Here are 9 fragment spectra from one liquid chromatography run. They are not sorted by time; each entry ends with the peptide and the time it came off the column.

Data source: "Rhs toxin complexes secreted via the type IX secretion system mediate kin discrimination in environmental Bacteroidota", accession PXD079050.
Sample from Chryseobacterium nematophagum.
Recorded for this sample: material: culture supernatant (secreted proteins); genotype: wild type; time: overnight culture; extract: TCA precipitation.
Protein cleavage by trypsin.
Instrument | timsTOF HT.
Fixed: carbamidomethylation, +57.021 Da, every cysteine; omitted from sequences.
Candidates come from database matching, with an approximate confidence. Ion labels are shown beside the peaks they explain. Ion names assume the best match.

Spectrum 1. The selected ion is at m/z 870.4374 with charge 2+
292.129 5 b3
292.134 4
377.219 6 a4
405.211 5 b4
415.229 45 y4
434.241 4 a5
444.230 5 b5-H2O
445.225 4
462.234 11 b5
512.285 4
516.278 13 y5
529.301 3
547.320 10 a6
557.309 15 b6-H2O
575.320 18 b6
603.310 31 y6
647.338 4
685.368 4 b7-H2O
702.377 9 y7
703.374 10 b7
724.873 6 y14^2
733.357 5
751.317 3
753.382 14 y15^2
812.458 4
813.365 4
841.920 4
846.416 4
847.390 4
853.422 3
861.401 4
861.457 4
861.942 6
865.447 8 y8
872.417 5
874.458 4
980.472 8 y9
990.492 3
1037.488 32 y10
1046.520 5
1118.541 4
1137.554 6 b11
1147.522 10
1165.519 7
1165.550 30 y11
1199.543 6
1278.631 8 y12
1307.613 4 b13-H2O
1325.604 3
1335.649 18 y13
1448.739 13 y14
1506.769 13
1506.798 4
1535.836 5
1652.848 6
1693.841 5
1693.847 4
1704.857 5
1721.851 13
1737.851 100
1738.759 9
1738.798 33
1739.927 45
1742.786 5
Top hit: SFGLGIQGDYVSTPGNK (confidence 99%)
Retention time: 42.3 min

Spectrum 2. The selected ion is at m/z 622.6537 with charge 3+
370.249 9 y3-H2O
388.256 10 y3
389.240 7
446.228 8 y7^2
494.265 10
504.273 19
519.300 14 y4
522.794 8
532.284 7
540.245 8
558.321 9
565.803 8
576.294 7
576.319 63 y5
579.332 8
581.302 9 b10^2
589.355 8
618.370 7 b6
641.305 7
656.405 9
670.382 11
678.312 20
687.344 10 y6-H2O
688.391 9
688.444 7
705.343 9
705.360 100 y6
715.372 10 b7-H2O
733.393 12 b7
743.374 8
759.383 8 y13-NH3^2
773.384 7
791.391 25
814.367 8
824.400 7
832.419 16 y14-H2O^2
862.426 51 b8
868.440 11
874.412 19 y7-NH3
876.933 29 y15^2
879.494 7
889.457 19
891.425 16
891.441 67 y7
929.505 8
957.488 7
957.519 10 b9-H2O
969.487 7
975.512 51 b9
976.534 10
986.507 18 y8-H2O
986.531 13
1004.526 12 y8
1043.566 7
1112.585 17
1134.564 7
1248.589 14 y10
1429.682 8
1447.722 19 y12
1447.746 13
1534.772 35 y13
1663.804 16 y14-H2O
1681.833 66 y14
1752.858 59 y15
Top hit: LAFSKADELWEGMQIK (confidence 99%)
Retention time: 48.5 min

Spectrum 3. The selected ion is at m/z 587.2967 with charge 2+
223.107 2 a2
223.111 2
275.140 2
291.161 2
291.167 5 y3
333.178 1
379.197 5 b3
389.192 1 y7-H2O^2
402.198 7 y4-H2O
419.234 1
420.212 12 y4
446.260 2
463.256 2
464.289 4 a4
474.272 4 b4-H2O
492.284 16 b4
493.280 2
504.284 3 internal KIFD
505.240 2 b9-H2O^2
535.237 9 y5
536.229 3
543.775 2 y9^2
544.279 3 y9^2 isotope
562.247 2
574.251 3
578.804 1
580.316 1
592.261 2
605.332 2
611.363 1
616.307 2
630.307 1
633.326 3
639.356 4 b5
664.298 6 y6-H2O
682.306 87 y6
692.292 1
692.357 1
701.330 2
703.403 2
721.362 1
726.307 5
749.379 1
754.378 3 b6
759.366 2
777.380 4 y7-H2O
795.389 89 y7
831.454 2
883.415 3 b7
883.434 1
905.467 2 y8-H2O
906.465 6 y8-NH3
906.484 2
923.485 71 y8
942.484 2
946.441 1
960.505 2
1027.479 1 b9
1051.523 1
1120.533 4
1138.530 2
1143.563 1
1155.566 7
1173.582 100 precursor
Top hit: SYKIFDESGK (confidence 99%)
Likely co-fragmented peptide: LVEQTGVIGEK/2 at m/z 586.83, with 333.178 (y3) | 446.260 (y4) | 703.403 (y7) | 831.454 (y8) | 960.505 (y9)
Retention time: 27.1 min

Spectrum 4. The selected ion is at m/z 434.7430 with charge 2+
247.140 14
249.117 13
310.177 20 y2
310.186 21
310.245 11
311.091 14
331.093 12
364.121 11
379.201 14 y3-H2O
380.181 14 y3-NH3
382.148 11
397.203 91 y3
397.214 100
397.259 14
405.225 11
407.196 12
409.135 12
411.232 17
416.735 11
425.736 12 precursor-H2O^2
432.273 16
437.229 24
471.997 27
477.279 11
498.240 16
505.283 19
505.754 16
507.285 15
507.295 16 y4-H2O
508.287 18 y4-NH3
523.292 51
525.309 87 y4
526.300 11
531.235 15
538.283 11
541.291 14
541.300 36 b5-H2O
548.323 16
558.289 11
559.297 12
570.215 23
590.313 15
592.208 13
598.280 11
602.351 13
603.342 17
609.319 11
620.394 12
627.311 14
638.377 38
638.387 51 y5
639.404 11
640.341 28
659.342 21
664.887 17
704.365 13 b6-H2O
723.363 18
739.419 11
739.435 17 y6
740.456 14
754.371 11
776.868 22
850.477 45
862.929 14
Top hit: ETLKSYK (confidence 98%)
Retention time: 17.4 min

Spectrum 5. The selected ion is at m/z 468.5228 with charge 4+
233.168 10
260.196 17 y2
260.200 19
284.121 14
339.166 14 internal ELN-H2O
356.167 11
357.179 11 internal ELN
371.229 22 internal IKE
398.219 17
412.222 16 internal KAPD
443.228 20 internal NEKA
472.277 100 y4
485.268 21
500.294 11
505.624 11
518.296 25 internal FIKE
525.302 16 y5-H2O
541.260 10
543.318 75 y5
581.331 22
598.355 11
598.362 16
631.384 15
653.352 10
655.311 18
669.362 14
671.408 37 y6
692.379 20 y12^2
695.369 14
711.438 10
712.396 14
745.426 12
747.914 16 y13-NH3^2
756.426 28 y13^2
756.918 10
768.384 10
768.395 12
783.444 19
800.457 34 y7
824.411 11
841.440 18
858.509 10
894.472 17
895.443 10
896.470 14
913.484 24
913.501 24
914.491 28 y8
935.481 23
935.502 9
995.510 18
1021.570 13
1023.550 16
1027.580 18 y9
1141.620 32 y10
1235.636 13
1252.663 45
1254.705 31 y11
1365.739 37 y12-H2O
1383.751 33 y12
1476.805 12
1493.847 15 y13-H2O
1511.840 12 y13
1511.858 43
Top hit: VFIKELNLNEKAPDIK (confidence 99%)
Retention time: 36.9 min

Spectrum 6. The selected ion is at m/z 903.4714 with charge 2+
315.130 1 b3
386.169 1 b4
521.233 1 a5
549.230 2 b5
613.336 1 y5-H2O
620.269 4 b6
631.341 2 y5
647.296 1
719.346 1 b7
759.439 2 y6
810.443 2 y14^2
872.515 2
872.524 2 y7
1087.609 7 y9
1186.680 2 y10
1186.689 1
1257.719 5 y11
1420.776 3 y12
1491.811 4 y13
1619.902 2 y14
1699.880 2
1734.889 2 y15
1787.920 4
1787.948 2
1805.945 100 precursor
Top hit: ADQAYAVSQLKQENIK (confidence 99%)
Retention time: 29.4 min

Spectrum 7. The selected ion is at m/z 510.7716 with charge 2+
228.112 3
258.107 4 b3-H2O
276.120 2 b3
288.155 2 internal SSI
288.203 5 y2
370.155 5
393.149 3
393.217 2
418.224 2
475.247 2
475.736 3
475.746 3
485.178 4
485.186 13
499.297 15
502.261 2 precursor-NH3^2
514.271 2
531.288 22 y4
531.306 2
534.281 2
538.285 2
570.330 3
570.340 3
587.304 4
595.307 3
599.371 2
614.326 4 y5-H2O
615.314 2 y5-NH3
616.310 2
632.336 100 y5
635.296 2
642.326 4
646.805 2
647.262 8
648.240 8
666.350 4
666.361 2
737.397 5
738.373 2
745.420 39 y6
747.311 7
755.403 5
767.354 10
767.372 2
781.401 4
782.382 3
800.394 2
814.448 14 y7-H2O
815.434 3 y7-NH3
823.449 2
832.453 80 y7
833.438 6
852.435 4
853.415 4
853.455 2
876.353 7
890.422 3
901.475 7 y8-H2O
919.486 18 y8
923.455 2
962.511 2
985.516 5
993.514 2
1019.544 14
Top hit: TSSITNEIR (confidence 99%)
Retention time: 24.8 min

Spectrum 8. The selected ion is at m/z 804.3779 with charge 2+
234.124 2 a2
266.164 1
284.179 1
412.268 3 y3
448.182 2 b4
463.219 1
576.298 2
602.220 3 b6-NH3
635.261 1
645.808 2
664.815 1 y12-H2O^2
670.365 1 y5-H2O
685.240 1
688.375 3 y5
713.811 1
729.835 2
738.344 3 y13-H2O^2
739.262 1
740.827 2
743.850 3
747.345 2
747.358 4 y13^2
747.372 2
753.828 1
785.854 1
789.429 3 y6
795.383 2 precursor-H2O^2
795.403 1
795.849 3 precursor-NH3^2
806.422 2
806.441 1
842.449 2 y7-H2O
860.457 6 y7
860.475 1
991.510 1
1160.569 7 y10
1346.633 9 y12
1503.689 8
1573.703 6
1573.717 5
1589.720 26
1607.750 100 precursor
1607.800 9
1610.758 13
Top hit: NFGENGEATFEKHK (confidence 99%)
Retention time: 21.8 min

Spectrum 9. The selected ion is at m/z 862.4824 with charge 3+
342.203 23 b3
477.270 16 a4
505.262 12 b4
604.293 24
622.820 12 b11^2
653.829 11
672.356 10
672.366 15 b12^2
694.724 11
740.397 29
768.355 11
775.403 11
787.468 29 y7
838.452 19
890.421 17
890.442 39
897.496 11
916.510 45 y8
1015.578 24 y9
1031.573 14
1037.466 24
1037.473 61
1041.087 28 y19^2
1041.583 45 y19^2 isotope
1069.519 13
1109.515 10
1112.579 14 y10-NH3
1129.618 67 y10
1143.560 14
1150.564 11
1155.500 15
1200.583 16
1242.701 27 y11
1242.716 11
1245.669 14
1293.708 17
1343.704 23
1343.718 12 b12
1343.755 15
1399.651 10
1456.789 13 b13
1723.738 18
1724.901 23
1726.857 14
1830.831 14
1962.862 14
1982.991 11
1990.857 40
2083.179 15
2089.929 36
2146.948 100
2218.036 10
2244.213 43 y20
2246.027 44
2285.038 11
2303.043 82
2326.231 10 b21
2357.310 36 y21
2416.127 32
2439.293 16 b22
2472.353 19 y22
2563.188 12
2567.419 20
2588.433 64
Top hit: LDIYPTKVEGQVINVEGNDKILK (confidence 99%)
Retention time: 44.0 min